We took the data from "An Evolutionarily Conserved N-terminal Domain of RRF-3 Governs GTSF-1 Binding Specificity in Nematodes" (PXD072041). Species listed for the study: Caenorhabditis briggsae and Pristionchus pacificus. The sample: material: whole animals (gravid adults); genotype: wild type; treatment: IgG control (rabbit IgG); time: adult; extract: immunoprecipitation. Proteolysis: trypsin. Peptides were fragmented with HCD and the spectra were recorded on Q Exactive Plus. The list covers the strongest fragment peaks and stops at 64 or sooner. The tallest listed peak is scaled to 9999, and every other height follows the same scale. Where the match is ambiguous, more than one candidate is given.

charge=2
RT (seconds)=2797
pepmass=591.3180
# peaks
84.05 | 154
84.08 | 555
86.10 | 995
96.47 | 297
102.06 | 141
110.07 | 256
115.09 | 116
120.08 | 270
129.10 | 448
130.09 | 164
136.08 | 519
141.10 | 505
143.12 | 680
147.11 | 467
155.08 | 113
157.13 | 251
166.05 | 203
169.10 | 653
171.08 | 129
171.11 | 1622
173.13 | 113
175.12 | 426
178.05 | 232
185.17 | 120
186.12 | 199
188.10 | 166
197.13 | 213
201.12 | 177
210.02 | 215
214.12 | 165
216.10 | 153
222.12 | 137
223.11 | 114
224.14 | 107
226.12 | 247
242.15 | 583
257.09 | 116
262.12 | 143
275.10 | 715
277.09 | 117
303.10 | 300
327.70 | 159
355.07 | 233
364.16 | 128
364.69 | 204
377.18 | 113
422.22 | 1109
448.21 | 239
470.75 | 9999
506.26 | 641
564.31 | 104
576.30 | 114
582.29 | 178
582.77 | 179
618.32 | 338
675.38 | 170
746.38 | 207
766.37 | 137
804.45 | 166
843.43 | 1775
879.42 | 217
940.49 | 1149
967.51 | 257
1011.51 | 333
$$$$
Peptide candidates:
#1 GIAPPQAVASDR - secure
Precursor error: +1.2 ppm
Intensity explained: 70%
Bond coverage: 8 of 11
Taxon: Pristionchus pacificus
Measured neutral mass: 1180.621 Da
Identified fragments: 84.05 [imm Q-17], 86.10 [imm L/I], 141.10 [int AP-28], 143.12 [a2], 169.10 [int AP], 171.11 [b2], 175.12 [y1], 224.14 [b3-18], 226.12 [int PQ], 242.15 [b3], 364.69 [y7-18^2+], 377.18 [y3], 422.22 [y8^2+], 448.21 [y4], 470.75 [y9^2+], 506.26 [y10^2+], 618.32 [y6], 746.38 [y7], 843.43 [y8], 940.49 [y9], 1011.51 [y10]